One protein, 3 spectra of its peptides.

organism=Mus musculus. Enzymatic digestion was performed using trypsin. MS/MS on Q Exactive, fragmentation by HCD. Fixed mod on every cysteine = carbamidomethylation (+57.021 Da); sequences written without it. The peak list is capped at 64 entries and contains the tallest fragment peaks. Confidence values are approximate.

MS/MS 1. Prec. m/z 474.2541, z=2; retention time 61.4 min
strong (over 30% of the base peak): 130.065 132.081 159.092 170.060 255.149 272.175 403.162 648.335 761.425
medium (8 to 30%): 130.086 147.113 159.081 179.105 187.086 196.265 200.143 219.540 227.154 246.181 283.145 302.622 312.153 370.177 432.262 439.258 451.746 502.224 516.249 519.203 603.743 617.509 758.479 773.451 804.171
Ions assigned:
147.113,y1 +K
246.181,y2 +V
432.262,y3 +W
648.335,y5 +SE
761.425,y6 +L
516.249,b4
130.086,y1-17
272.175,a2
403.162,int(SEW)
159.092,Imm-W
Assignment: WLSEWVK (confidence 99%)

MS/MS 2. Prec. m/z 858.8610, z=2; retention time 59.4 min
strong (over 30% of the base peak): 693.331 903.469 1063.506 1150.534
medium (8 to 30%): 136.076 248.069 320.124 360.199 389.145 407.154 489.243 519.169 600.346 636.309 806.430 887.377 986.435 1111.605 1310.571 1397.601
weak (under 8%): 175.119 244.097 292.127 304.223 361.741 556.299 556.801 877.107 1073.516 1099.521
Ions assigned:
175.119,y1 +R
360.199,y3 +GQ
489.243,y4 +E
636.309,y5 +F
693.331,y6 +G
903.469,y8 +PL
1063.506,y9 +C
1150.534,y10 +S
1310.571,y11 +C
1397.601,y12 +S
320.124,b3 +DGF
407.154,b4 +S
389.145,b4-18
292.127,a3
248.069,int(SC)
Assignment: DGFSCSCPLGFEGQR (confidence 99%)

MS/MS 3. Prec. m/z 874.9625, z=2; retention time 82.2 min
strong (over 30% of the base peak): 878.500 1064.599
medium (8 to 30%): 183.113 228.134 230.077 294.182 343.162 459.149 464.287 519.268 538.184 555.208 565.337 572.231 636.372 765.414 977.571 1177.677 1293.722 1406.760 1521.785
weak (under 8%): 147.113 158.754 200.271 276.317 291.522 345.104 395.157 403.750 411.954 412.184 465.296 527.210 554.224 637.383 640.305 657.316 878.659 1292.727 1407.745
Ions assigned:
147.113,y1 +K
294.182,y2 +F
464.287,y4 +GI
565.337,y5 +T
636.372,y6 +A
765.414,y7 +E
878.500,y8 +L
977.571,y9 +V
1064.599,y10 +S
1177.677,y11 +I
1406.760,y13 +ND
1521.785,y14 +D
228.134,b2 +LN
343.162,b3 +D
572.231,b5 +ND
554.224,b5-18
555.208,b5-17
230.077,int(ND)
345.104,int(DND)
459.149,int(NDND)
Assignment: LNDNDISVLEATGIFK (confidence 99%)

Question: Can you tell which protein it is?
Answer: Slit homolog 3 protein (Slit3, Q9WVB4).